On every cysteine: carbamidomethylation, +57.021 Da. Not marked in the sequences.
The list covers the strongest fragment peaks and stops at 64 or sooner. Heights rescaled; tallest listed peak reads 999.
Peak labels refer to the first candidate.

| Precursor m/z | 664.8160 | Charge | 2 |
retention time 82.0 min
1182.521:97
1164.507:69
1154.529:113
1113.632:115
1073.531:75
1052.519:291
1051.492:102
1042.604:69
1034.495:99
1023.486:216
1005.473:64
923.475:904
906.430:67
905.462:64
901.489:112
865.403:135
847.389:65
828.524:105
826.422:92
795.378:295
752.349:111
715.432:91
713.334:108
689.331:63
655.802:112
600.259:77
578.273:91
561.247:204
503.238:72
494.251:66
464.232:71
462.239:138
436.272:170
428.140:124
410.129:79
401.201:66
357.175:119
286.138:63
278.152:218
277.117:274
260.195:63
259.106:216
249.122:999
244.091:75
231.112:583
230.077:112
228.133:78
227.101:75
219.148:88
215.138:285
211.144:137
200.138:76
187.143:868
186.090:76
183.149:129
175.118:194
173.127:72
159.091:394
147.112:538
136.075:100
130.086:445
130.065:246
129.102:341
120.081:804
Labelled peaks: none
Candidates: no peptide assigned

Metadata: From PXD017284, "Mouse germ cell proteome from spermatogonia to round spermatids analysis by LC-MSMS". Material from Mus musculus was analysed. Experimental condition: material: male germ cells; fraction: fraction 3. Digest: trypsin. Instrument: Q Exactive HF; fragmentation: HCD.